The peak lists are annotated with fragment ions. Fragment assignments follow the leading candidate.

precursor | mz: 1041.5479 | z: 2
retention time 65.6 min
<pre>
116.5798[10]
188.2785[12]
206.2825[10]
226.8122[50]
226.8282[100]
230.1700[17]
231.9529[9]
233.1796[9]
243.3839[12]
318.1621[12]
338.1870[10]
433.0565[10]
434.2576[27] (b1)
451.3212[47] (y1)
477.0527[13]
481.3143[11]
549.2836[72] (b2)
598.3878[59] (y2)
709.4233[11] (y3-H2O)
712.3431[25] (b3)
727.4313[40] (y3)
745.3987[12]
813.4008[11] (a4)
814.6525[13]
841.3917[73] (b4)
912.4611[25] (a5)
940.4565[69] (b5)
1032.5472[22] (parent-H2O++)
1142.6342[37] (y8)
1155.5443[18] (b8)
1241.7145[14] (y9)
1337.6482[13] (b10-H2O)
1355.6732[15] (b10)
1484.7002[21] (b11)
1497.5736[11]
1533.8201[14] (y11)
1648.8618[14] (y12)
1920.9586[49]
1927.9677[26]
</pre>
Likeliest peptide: (+304.21)-EDYEVTGGTVEFK(+304.21) (prob. 99%)
Mods: a TMTpro tag on the N-terminus and a TMTpro tag on K13
Molecular formula: C81[13C]14H146N16[15N]4O31
Mass error: -0.1 ppm
Residues whose order the peaks leave open: T6-G8, T9-V10

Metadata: The sample was digested using trypsin. Run on Orbitrap Fusion Lumos.